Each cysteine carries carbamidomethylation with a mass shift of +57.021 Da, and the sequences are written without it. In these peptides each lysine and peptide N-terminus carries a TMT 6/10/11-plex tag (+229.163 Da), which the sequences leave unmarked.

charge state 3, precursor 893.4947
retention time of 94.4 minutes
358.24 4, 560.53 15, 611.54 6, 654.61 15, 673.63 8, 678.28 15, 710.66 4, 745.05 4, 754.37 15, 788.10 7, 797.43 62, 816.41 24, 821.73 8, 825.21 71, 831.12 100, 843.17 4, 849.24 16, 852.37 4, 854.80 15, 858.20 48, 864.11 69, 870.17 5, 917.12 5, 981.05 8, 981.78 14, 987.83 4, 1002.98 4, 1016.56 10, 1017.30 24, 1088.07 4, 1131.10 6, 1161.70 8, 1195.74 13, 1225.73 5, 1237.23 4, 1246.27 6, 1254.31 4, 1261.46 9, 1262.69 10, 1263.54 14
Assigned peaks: b16+++ (831.12); b17+++ (864.11); b15+++ (797.43); b12+++ (678.28); b14+++ (754.37); b6++ (560.53); b11+++ (654.61); b12++ (1016.56); b8++ (673.63); b11++ (981.05); b10+++ (611.54); b9-H2O++ (843.17); b9++ (852.37); y14++ (987.83); b1 (358.24); b13+++ (710.66); y16++ (1088.07)
Match: QFTVGKPEKEEAPMETVA (very likely)
Mods: only the fixed ones | Calculated mass: 2677.4605 Da | Explained intensity: 52% | Bonds covered: 14 of 17 | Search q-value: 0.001 | Source protein: 60S ribosomal protein L3 (PAPYR_9099, A0ABQ8UBZ4) | Organism: Paratrimastix pyriformis | Observed mass: 2677.462 Da | Order not fixed by the main ion series: T3-V4, G5-K6, P7-E8

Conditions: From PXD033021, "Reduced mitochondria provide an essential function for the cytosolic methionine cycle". The sample comes from Paratrimastix pyriformis. Sample conditions: material: cells; tmt channels: differential centrifugation subcellular fractions (LOPIT). The digestion used trypsin. Fragment spectra were generated by CID and measured on Orbitrap Fusion. Fragment m/z values are accurate only to about 0.5.